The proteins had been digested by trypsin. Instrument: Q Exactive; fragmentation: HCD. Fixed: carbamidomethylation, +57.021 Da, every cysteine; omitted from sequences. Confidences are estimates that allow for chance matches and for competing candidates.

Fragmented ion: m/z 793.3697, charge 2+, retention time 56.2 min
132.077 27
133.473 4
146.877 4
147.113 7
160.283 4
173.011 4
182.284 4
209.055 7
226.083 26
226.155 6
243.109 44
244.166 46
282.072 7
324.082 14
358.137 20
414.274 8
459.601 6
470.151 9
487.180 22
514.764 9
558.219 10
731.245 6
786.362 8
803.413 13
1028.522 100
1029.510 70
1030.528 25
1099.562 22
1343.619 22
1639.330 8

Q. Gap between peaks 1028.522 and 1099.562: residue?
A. A difference of 71.040 is observed; it matches alanine (A), residue mass 71.037.

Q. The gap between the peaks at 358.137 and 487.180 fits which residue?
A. It works out to 129.043, which fits glutamate (E) (residue mass 129.043).

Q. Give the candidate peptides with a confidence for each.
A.
1. NQDEAPQSGMNGLPK (confidence 99%)

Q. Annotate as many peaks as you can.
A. 1028.522 [y10], 244.166 [y2], 243.109 [b2], 226.083 [b2-NH3], 487.180 [b4], 1099.562 [y11], 1343.619 [y13], 358.137 [b3], 803.413 [y8], 558.219 [b5], 470.151 [b4-NH3], 514.764 [y10^2+], 414.274 [y4], 147.113 [y1], 226.155 [y2-H2O]

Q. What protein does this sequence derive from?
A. Sarcoplasmic/endoplasmic reticulum calcium ATPase regulator ARLN (Arln, Q99M08), residues 26 to 40.

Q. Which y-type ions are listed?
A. y1, y2, y4, y8, y10, y11 and y13.